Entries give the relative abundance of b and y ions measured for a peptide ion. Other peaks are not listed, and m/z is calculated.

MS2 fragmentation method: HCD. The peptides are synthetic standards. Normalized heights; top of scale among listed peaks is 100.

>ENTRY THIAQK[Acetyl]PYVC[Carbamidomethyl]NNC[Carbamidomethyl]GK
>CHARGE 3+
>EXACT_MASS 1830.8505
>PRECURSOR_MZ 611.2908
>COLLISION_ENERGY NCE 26
mass/charge  abundance  label
147.113  5.0  y1
204.134  1.0  y2
239.114  10.0  b2
352.198  14.0  b3
361.203  61.0  b6^2
364.165  7.0  y3
376.644  9.0  y6^2
409.730  22.0  b7^2
423.235  9.0  b4
426.179  6.0  y7^2
478.208  6.0  y4
491.261  21.0  b8^2
540.795  6.0  b9^2
551.294  21.0  b5
556.237  58.0  y9^2
592.251  15.0  y5
641.289  13.0  y10^2
721.399  92.0  b6
734.854  2.0  b12^2
752.281  100.0  y6
851.350  58.0  y7
981.515  25.0  b8
1014.413  17.0  y8
1080.584  6.0  b9
1111.466  60.0  y9
END

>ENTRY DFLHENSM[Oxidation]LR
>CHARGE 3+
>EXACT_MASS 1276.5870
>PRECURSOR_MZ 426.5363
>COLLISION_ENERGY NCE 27
mass/charge  abundance  label
175.119  13.8  y1
261.639  8.6  y4^2
263.103  15.5  b2
288.203  32.8  y2
435.238  15.5  y3
451.711  100.0  y7^2
508.253  94.8  y8^2
513.246  6.9  b4
522.270  15.5  y4
581.787  10.3  y9^2
636.313  17.2  y5
642.288  3.4  b5
756.331  3.4  b6
765.356  50.0  y6
843.363  1.7  b7
902.415  3.4  y7
END

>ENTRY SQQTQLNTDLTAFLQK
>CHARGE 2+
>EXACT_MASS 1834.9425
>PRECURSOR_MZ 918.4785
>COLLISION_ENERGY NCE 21
mass/charge  abundance  label
147.113  12.5  y1
216.098  37.5  b2
275.171  37.5  y2
344.156  56.2  b3
388.255  62.5  y3
445.204  43.8  b4
535.324  62.5  y4
573.263  50.0  b5
606.361  37.5  y5
686.347  68.8  b6
707.409  37.5  y6
800.390  12.5  b7
810.933  87.5  y14^2
820.493  18.8  y7
901.437  31.2  b8
935.520  31.2  y8
1016.464  6.2  b9
1036.567  43.8  y9
1129.548  12.5  b10
1150.610  100.0  y10
1230.596  6.2  b11
1263.694  75.0  y11
1301.633  12.5  b12
1391.753  31.2  y12
1448.702  12.5  b13
1492.801  37.5  y13
1561.786  6.2  b14
1620.859  6.2  y14
END

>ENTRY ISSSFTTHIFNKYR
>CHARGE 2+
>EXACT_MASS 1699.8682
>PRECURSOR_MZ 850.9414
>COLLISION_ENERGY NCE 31
mass/charge  abundance  label
175.119  36.0  y1
201.123  15.0  b2
288.155  2.0  b3
338.182  18.0  y2
466.277  13.0  y3
489.269  16.0  y7^2
522.256  2.0  b5
539.793  13.0  y8^2
580.320  29.0  y4
590.317  21.0  y9^2
623.304  3.0  b6
663.851  30.0  y10^2
707.367  33.0  y11^2
724.351  5.0  b7
727.389  92.0  y5
750.883  69.0  y12^2
763.886  3.0  b13^2
794.399  100.0  y13^2
840.473  73.0  y6
861.410  25.0  b8
974.494  22.0  b9
977.532  88.0  y7
1078.579  65.0  y8
1121.563  9.0  b10
1179.627  70.0  y9
1235.605  6.0  b11
1326.695  22.0  y10
1363.700  3.0  b12
1413.727  10.0  y11
1500.759  15.0  y12
1587.791  5.0  y13
END

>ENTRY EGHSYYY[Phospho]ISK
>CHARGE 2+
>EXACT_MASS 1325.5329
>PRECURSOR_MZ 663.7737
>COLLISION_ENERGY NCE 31
mass/charge  abundance  label
147.113  42.0  y1
234.145  93.0  y2
324.130  57.0  b3
347.229  26.0  y3
369.148  4.0  b6^2
411.162  22.0  b4
490.663  6.0  b7^2
570.742  82.0  y8^2
574.226  11.0  b5
590.259  37.0  y4
599.252  19.0  y9^2
737.289  14.0  b6
753.322  42.0  y5
916.385  51.0  y6
980.319  29.0  b7
1003.417  100.0  y7
1093.403  17.0  b8
1140.476  1.0  y8
1180.435  4.0  b9
END